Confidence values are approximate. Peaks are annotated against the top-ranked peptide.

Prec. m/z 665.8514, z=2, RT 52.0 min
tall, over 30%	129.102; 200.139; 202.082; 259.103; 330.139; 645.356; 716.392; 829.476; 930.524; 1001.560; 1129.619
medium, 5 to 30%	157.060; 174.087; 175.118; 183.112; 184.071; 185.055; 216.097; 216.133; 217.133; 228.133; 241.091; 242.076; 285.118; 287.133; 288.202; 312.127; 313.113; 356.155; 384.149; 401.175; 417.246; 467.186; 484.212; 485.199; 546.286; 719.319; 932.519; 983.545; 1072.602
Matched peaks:
y6	716.392
y8	930.524
y9	1001.560
b2	202.082
y7	829.476
b3	259.103
y11	1129.619
b4	330.139
y5	645.356
a2	174.087
y2	288.202
y10	1072.602
y4	546.286
y1	175.118
b6-H2O	484.212
y3	417.246
b4-NH3	313.113
b5	401.175
internal-SGA	216.097
internal-SGAA	287.133
b2-H2O	184.071
b6-NH3	485.199
b4-H2O	312.127
b3-H2O	241.091
y9-H2O	983.545
b3-NH3	242.076
b2-NH3	185.055
b5-NH3	384.149
Candidates:
  NSGAATIAVEELR: high
Modified residues: none; Molecular formula: C55H95N17O21; Monoisotopic mass: 1329.6888 Da; Precursor mass error: -0.4 ppm; Intensity explained: 83%; From protein: Lamin Dm0 (100122279, A0A7M7GAW3); Taxon: Nasonia vitripennis; Measured neutral mass: 1329.688 Da; Residues the ladder does not order: N1-S2

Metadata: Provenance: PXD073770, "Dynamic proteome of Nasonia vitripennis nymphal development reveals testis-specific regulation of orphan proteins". Taxon: Nasonia vitripennis. Digestion of the proteins employed trypsin. Spectrometer: Q Exactive HF.